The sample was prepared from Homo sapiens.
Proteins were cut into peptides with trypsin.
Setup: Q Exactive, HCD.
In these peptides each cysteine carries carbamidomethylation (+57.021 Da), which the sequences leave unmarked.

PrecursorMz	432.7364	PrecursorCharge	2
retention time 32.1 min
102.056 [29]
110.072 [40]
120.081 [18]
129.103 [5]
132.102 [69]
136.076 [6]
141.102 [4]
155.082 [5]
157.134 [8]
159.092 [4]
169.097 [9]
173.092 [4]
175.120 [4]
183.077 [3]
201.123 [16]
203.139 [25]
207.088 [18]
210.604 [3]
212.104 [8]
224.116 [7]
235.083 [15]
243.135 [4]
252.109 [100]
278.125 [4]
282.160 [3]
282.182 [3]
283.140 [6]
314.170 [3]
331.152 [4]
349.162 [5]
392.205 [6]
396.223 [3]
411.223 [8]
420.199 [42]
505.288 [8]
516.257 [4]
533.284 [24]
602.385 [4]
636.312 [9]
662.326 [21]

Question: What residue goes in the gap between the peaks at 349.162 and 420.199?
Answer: They sit 71.037 apart, and that matches alanine (A) (residue mass 71.037).

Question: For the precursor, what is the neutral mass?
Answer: 863.458 Da, which is the difference m/z − 1.00728 multiplied by 2.

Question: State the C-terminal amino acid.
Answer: L/I, leucine or isoleucine.

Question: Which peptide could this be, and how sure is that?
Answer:
  HNPAIEAL (fairly confident, 90%)

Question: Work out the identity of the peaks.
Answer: 102.056 [immonium E] | 110.072 [immonium H] | 132.102 [y1] | 141.102 [PA-CO internal] | 169.097 [PA internal] | 203.139 [y2] | 210.604 [b4++] | 212.104 [NP internal] | 224.116 [a2] | 235.083 [b2-NH3] | 243.135 [IE internal] | 252.109 [b2] | 282.182 [PAI internal] | 283.140 [NPA internal] | 314.170 [y3-H2O] | 331.152 [b3-H2O] | 349.162 [b3] | 392.205 [a4] | 396.223 [NPAI internal] | 411.223 [PAIE internal] | 420.199 [b4] | 505.288 [a5] | 516.257 [b5-NH3] | 533.284 [b5] | 662.326 [b6]

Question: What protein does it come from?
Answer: Extracellular serine/threonine protein kinase FAM20C (FAM20C, Q8IXL6), residues 242 to 249.